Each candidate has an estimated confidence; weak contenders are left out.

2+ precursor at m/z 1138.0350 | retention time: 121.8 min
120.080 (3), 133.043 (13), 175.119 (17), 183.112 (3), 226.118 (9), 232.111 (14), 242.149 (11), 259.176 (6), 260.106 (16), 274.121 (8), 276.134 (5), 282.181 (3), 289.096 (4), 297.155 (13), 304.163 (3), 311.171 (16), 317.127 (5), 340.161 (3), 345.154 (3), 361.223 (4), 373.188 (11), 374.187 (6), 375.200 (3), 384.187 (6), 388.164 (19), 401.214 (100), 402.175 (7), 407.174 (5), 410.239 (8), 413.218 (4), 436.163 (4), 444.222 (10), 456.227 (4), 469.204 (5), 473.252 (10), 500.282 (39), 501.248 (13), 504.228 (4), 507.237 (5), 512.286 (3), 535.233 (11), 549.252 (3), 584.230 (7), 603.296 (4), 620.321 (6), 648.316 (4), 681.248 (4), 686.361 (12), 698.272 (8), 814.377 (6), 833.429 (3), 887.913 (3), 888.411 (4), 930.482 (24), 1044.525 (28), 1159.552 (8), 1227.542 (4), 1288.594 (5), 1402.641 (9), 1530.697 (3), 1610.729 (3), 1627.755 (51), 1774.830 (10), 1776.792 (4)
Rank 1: GAIC(cam)VFPQNEDNPFWVPER [99%]
Calculated monoisotopic mass: 2274.0528 Da
Error: +1.2 ppm
Matched intensity: 74%
Neutral mass: 2274.055 Da
Peak annotations:
imm(F): 120.080
imm(C(cam)): 133.043
y1: 175.119
int PQ: 226.118
int C(cam)V-CO: 232.111
b3: 242.149
int C(cam)V: 260.106
int IC(cam): 274.121
y2: 304.163
int PQN: 340.161
int IC(cam)V: 373.188
y3-NH3: 384.187
y3: 401.214
int C(cam)VF: 407.174
int PQNE: 469.204
a5: 473.252
y4: 500.282
b5: 501.248
int C(cam)VFP: 504.228
int PQNED: 584.230
a6: 620.321
b6: 648.316
y5: 686.361
int PQNEDN: 698.272
y13^2: 814.377
y6: 833.429
y14^2: 887.913
y14^2 iso1: 888.411
y7: 930.482
y8: 1044.525
y9: 1159.552
y10: 1288.594
y11: 1402.641
y12: 1530.697
y13-NH3: 1610.729
y13: 1627.755
y14: 1774.830

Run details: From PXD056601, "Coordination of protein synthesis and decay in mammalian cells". The sample under study is from Mus musculus. For digestion, trypsin was used. Note that the data were acquired on Orbitrap Exploris 480 with HCD fragmentation.